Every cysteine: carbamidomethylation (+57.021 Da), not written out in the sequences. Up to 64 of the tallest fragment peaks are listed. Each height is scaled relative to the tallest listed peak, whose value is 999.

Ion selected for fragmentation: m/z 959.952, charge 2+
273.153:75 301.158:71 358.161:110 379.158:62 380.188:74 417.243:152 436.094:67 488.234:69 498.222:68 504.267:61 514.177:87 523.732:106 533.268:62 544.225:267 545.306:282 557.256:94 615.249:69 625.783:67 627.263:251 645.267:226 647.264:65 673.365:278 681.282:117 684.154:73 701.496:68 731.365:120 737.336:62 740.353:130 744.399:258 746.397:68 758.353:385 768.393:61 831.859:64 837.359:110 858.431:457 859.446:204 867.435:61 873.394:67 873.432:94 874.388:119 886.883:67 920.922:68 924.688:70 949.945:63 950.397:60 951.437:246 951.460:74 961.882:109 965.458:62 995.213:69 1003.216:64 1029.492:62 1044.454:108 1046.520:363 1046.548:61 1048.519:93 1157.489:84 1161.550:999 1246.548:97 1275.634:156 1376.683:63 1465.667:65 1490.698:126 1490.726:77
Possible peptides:
* GELEDTLDSTNAQQELR	99%
Mods: none
Source protein: Myosin-14 (MYH14, Q7Z406)
Residues: 1170-1186
Species: Homo sapiens
Precursor neutral mass: 1917.889 Da
Stretches of unproven order: G1-E4, S9-T10, E15-R17
Ion assignments:
273.153 75 unknown
301.158 71 unknown
358.161 110 internal-LED
379.158 62 unknown
380.188 74 unknown
417.243 152 y(3)
436.094 67 unknown
488.234 69 unknown
498.222 68 unknown
504.267 61 unknown
514.177 87 unknown
523.732 106 unknown
533.268 62 unknown
544.225 267 b(5)
545.306 282 y(4)
557.256 94 unknown
615.249 69 unknown
625.783 67 unknown
627.263 251 b(6)-H2O
645.267 226 b(6)
647.264 65 unknown
673.365 278 y(5)
681.282 117 unknown
684.154 73 unknown
701.496 68 unknown
731.365 120 unknown
737.336 62 y(13)-NH3++
740.353 130 b(7)-H2O
744.399 258 y(6)
746.397 68 unknown
758.353 385 b(7)
768.393 61 unknown
831.859 64 unknown
837.359 110 unknown
858.431 457 y(7)
859.446 204 unknown
867.435 61 unknown
873.394 67 b(8)
873.432 94 unknown
874.388 119 unknown
886.883 67 unknown
920.922 68 unknown
924.688 70 unknown
949.945 63 unknown
950.397 60 unknown
951.437 246 prec-NH3++
951.460 74 unknown
961.882 109 unknown
965.458 62 unknown
995.213 69 unknown
1003.216 64 unknown
1029.492 62 y(9)-NH3
1044.454 108 unknown
1046.520 363 y(9)
1046.548 61 unknown
1048.519 93 unknown
1157.489 84 b(11)-H2O
1161.550 999 y(10)
1246.548 97 b(12)
1275.634 156 unknown
1376.683 63 unknown
1465.667 65 unknown
1490.698 126 y(13)
1490.726 77 unknown

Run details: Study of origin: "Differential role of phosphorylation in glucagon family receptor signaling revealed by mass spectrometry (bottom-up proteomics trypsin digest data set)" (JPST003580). The sample was taken from Homo sapiens. The sample: strain: FreeStyle 293-F; material: cells; treatment: glucagon (1-29); dose: 1 µM; time: 10 min. The proteins were cleaved with trypsin.